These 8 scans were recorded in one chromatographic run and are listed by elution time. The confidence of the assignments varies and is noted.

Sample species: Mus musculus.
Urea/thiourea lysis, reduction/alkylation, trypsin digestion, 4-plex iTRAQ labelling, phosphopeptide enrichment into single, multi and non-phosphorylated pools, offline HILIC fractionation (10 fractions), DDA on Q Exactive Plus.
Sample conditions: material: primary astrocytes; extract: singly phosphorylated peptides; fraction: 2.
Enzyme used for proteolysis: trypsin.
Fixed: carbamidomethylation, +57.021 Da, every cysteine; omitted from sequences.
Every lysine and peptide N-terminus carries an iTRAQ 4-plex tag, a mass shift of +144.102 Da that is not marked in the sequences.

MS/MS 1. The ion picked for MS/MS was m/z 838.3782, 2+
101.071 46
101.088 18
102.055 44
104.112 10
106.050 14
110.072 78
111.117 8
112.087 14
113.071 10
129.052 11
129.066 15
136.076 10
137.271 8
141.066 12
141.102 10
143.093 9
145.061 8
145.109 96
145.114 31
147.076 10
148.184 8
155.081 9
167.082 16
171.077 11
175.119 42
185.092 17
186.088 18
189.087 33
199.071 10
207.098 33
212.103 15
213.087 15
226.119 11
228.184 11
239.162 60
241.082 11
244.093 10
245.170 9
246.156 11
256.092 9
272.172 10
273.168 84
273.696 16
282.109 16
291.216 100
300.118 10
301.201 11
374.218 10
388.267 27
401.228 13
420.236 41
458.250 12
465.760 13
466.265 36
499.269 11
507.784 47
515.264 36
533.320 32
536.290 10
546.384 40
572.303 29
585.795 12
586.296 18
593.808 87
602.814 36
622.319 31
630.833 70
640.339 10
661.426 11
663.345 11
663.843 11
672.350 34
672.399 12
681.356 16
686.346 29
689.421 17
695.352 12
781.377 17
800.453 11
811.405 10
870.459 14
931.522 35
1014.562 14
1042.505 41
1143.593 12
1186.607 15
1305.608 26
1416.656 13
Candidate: QFLRQNT[+79.9663]GDGQTS
Confidence in the match: firm
Modified residues: phosphorylation on T7
Neutral mass: 1674.742 Da
Peaks accounted for:
101.071,immonium Q
106.050,y1
112.087,immonium R-NH3
145.109,whole tag
189.087,y2-H2O
207.098,y2
245.170,a1
273.168,b1
420.236,b2
466.265,b6^2+
507.784,b7-H3PO4^2+
533.320,b3
536.290,b8-H3PO4^2+
593.808,b9-H3PO4^2+
622.319,b10-H3PO4^2+
661.426,a4
672.399,b4-NH3
686.346,b11-H3PO4^2+
689.421,b4
800.453,b5-NH3
931.522,b6
1014.562,b7-H3PO4
1186.607,b9-H3PO4
1305.608,y12-H3PO4

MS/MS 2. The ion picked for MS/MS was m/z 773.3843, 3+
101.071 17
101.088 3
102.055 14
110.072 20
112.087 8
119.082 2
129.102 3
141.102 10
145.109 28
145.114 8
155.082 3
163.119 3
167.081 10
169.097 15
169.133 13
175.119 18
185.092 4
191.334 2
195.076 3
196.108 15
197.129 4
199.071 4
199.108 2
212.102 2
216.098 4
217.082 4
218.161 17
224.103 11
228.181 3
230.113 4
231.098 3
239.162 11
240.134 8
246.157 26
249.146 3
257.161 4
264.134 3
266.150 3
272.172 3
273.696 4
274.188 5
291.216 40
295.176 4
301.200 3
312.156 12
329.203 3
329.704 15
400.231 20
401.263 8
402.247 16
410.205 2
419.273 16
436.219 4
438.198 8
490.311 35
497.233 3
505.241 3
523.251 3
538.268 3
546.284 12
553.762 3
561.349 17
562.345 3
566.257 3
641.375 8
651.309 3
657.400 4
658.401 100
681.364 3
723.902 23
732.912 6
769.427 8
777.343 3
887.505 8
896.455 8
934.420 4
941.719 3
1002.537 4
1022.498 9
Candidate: TPGPPSSQGS[+79.9663]PVDTQPAAQK
Confidence in the match: firm
Modified residues: phosphorylation on S10
Neutral mass: 2317.131 Da
Peaks accounted for:
101.071,immonium Q
141.102,int(PA-CO)
145.109,whole tag
155.082,int(PG)
167.081,int(PS-H2O)
169.097,int(PA)
169.133,int(PV-CO)
185.092,int(PS)
197.129,int(PV)
199.071,int(DT-H2O)
212.102,int(TQ-H2O)
216.098,int(SQ)
217.082,int(DT)
218.161,a1
230.113,int(TQ)
240.134,int(PAA)
246.157,b1
274.188,y1-NH3
291.216,y1
312.156,int(PVD)
329.704,y5^2+
400.231,b3
401.263,y2-H2O
402.247,y2-NH3
419.273,y2
436.219,int(PGPPS)
490.311,y3
497.233,int(PPSSQ)
523.251,int(PGPPSS)
561.349,y4
641.375,y5-NH3
658.401,y5
681.364,b6
769.427,y6-NH3
887.505,y7
896.455,b8
1002.537,y8
1022.498,b10-H3PO4

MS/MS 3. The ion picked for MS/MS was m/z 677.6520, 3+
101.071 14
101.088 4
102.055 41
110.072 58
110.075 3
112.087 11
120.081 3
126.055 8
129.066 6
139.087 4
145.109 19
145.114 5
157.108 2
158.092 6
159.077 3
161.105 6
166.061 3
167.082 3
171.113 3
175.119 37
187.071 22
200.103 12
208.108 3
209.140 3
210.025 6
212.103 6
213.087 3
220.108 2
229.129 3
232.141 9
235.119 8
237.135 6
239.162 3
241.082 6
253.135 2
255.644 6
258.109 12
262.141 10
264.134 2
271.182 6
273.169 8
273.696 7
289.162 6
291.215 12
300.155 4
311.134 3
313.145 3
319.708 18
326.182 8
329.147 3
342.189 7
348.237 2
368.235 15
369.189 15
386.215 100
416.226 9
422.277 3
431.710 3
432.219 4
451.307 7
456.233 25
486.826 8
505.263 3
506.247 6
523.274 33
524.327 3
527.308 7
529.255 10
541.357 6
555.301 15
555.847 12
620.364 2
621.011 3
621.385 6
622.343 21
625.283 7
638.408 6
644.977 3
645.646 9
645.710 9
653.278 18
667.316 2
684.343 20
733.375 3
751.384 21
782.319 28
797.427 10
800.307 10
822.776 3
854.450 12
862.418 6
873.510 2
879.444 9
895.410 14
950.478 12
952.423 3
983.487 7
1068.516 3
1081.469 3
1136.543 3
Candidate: QS[+79.9663]NVELGEAQEVHPGGR
Confidence in the match: firm
Modified residues: phosphorylation on S2
Neutral mass: 2029.934 Da
Peaks accounted for:
101.071,immonium Q
102.055,immonium E
110.072,immonium H
112.087,immonium R-NH3
145.109,whole tag
157.108,y1-H2O
158.092,y1-NH3
159.077,int(GE-CO)
171.113,int(LG)
175.119,y1
187.071,int(GE)
200.103,int(AQ)
209.140,int(VH-CO)
212.103,int(PGG)
232.141,y2
235.119,int(HP)
237.135,int(VH)
258.109,int(QE)
262.141,y5^2+
273.169,b1
289.162,y3
300.155,int(ELG)
311.134,int(EAQ-H2O)
329.147,int(EAQ)
342.189,b2-H3PO4
369.189,y4-NH3
386.215,y4
431.710,y8-NH3^2+
456.233,b3-H3PO4
506.247,y5-NH3
523.274,y5
555.301,b4-H3PO4
622.343,y6
625.283,a4
653.278,b4
684.343,b5-H3PO4
733.375,y7-H2O
751.384,y7
782.319,b5
797.427,b6-H3PO4
854.450,b7-H3PO4
862.418,y8-NH3
879.444,y8
895.410,b6
950.478,y9
952.423,b7
983.487,b8-H3PO4
1081.469,b8
1136.543,y11

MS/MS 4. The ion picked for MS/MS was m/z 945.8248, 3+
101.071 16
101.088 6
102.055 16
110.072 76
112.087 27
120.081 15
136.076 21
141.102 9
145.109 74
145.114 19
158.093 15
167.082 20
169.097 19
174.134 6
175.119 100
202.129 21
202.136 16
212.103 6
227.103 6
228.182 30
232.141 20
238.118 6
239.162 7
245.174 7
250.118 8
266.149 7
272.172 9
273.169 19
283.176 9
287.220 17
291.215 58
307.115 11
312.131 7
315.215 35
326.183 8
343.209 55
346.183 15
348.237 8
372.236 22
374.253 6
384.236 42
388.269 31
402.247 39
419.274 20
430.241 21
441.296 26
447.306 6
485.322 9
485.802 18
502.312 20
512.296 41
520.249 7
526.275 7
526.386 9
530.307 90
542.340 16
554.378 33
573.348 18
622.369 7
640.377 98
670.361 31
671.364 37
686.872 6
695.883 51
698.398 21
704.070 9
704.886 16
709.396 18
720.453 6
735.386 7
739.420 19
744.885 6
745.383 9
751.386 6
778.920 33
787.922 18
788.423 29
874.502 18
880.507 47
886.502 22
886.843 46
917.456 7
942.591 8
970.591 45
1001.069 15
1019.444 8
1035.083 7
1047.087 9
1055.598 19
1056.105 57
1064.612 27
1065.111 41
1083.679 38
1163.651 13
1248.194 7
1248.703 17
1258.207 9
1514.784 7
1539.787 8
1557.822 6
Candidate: GLSQPAKLPS[+79.9663]PAQTQRS[+79.9663]PLSPAR
Confidence in the match: good
Modified residues: phosphorylation on S10 and phosphorylation on S17
Neutral mass: 2834.453 Da
Peaks accounted for:
101.071,immonium Q
112.087,immonium R-NH3
145.109,whole tag
158.093,y1-NH3
174.134,a1
175.119,y1
202.129,b1
287.220,a2
315.215,b2
326.183,y3-NH3
343.209,y3
374.253,a3
384.236,b3-H2O
402.247,b3
430.241,y4
441.296,int(PAK)
485.802,b7^2+
502.312,a4
512.296,b4-H2O
530.307,b4
542.340,b8^2+
554.378,int(PAKL)
622.369,y6-H2O
640.377,y6
695.883,y13-H3PO4^2+
698.398,b6
709.396,y7-H3PO4
970.591,b7
1083.679,b8

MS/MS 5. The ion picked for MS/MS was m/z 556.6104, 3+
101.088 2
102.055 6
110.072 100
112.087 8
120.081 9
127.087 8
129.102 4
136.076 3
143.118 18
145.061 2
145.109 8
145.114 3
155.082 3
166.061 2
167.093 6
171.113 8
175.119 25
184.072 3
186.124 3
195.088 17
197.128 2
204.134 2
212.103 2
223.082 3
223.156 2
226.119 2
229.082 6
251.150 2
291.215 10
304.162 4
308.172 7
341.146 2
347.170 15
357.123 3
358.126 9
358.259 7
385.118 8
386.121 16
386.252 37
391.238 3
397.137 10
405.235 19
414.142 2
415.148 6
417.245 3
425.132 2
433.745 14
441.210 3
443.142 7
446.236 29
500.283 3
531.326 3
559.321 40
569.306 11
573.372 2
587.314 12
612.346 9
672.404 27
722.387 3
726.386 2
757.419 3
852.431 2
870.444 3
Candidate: LGAPENSGIST[+79.9663]LER
Confidence in the match: tentative
Lower-ranked matches: LGAPENSGIS[+79.9663]TLER - tentative
The fragments leave the site open.
Neutral mass: 1666.809 Da
Peaks accounted for (first sequence):
102.055,immonium E
112.087,immonium R-NH3
145.109,whole tag
175.119,y1
304.162,y2
358.259,a3
386.252,b3
417.245,y3
500.283,y4-H3PO4
587.314,y5-H3PO4
612.346,b5
726.386,b6
757.419,y7-H3PO4
852.431,b8-H2O
870.444,b8

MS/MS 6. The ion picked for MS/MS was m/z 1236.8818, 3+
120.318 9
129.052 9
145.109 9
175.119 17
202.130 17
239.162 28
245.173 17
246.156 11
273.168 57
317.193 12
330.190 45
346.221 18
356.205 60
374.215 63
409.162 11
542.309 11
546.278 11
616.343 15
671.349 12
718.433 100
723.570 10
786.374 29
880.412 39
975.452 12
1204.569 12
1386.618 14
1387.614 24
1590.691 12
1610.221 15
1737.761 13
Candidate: GATPAEDDEDKDIDLFGS[+79.9663]DEEEEDKEAAR
Confidence in the match: good
Modified residues: phosphorylation on S18
Neutral mass: 3707.624 Da
Peaks accounted for:
145.109,whole tag
175.119,y1
202.130,b1
245.173,a2
246.156,y2
273.168,b2
317.193,y3
346.221,a3
356.205,b3-H2O
374.215,b3
542.309,b5
546.278,y8^2+
616.343,int(DKDI)
671.349,b6
718.433,y5
786.374,b7
1590.691,y13-H3PO4
1737.761,y14-H3PO4

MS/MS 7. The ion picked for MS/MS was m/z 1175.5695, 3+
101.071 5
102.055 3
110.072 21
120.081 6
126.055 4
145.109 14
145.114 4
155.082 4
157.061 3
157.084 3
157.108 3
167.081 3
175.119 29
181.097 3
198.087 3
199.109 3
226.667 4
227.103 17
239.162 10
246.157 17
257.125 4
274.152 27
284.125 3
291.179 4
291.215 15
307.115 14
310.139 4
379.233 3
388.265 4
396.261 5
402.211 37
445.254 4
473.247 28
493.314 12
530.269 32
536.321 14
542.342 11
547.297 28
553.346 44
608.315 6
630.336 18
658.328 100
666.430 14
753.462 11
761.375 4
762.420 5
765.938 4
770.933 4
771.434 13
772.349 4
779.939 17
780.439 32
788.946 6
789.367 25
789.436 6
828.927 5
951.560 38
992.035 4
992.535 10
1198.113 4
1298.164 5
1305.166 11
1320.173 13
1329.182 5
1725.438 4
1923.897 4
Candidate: EQAGQMPETAAGEPTPEPPRTSS[+79.9663]PTSLPPLAR
Confidence in the match: fair
Lower-ranked matches: EQAGQMPETAAGEPTPEPPRTS[+79.9663]SPTSLPPLAR - speculative; EQAGQMPETAAGEPTPEPPRT[+79.9663]SSPTSLPPLAR - speculative
The fragments leave the site open.
Neutral mass: 3523.687 Da
Peaks accounted for (first sequence):
101.071,immonium Q
102.055,immonium E
145.109,whole tag
157.108,y1-H2O
175.119,y1
181.097,int(PT-H2O)
199.109,int(PT)
227.103,int(PE)
246.157,y2
257.125,int(QAG)
274.152,b1
284.125,int(GEP)
379.233,int(PPLA)
402.211,b2
445.254,a3
473.247,b3
530.269,b4
536.321,y5-NH3
553.346,y5
630.336,a5
658.328,b5
666.430,y6
753.462,y7
761.375,a6
772.349,b6-NH3
779.939,y15-H3PO4^2+
780.439,y15-H3PO4^2+ 13C
789.367,b6
828.927,y15^2+
951.560,y9
992.035,y19-H3PO4^2+
992.535,y19-H3PO4^2+ 13C

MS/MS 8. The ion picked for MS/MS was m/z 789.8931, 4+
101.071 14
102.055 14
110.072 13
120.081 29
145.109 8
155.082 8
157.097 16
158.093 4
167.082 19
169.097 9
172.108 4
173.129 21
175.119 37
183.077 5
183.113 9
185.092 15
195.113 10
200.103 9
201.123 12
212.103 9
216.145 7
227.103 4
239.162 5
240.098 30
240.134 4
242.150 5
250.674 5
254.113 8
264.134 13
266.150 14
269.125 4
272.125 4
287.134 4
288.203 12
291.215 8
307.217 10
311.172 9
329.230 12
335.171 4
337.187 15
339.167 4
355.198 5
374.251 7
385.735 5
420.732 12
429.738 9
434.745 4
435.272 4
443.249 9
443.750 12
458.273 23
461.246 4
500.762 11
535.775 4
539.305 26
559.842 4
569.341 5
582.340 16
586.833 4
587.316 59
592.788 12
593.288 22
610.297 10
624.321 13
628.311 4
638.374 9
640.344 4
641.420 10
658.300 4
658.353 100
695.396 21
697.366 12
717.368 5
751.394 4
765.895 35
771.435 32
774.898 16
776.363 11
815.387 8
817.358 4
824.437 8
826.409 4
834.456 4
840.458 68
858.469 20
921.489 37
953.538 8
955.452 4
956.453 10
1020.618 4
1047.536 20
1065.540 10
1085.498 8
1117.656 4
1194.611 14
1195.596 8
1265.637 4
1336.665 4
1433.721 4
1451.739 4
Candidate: ALEEALSIQASPSSPPAAFGS[+79.9663]PEGVGGHLR
Confidence in the match: firm
Modified residues: phosphorylation on S21
Neutral mass: 3155.543 Da
Peaks accounted for:
101.071,immonium Q
102.055,immonium E
110.072,immonium H
120.081,immonium F
145.109,whole tag
157.097,int(GV)
158.093,y1-NH3
167.082,int(SP-H2O)
169.097,int(PA)
172.108,int(QA-CO)
173.129,int(LS-CO)
175.119,y1
183.113,int(LS-H2O)
185.092,int(SP)
195.113,int(PP)
200.103,int(QA)
201.123,int(LS)
216.145,b1
227.103,int(PE)
240.134,int(PAA)
242.150,int(IQ)
254.113,int(SPS-H2O)
266.150,int(PPA)
269.125,int(QAS-H2O)
272.125,int(SPS)
287.134,int(QAS)
288.203,y2
329.230,b2
337.187,int(PPAA)
458.273,b3
461.246,y9^2+
539.305,y5
587.316,b4
638.374,y6
640.344,b5-H2O
658.353,b5
695.396,y7
717.368,y15-H3PO4^2+
765.895,y16-H3PO4^2+
771.435,b6
824.437,y8
840.458,b7-H2O
858.469,b7
921.489,y9
953.538,b8-H2O
1047.536,y11-H3PO4
1194.611,y12-H3PO4
1265.637,y13-H3PO4
1336.665,y14-H3PO4
1433.721,y15-H3PO4